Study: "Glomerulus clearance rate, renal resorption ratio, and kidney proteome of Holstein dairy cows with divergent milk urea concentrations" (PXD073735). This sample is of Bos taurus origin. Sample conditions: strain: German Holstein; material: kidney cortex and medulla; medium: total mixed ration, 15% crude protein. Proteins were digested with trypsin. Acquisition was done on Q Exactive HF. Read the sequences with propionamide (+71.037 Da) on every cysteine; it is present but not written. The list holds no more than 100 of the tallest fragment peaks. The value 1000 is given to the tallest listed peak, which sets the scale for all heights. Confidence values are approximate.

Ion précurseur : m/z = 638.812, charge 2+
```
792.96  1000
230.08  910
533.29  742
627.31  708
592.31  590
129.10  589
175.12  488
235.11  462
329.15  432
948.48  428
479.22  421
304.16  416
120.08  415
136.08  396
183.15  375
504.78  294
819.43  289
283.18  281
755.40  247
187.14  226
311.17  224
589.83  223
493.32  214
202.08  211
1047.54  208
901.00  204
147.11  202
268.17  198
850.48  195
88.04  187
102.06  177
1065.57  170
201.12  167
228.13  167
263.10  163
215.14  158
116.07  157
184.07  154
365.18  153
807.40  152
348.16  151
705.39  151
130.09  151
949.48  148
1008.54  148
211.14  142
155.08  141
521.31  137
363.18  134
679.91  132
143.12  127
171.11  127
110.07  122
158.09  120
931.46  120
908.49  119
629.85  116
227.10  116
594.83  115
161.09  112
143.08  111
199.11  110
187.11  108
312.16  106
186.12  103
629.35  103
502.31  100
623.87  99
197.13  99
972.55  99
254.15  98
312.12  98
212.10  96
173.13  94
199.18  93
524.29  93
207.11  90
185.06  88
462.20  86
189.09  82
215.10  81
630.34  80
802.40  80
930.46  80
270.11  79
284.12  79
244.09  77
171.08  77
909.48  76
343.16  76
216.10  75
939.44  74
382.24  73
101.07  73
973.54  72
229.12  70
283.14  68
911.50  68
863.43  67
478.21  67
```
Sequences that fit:
1. NDVENILNW(diox)K: strong
Modified residues: dioxidation on W9
Chemical formula: C55H85N15O20
Intensity explained: 29%
Bond coverage: 8 of 9
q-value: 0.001
Measured neutral mass: 1275.609 Da
Residues the ladder does not order: N1-D2
Explained peaks: 88.04 [imm(D)]; 102.06 [imm(E)]; 129.10 [y1-H2O]; 130.09 [y1-NH3]; 147.11 [y1]; 202.08 [a2]; 230.08 [b2]; 312.12 [b3-NH3]; 329.15 [b3]; 343.16 [internal VEN]; 348.16 [y2-NH3]; 365.18 [y2]; 462.20 [y3-NH3]; 479.22 [y3]; 592.31 [y4]; 705.39 [y5]; 802.40 [y6-NH3]; 819.43 [y6]; 930.46 [y7-H2O]; 948.48 [y7]; 1047.54 [y8]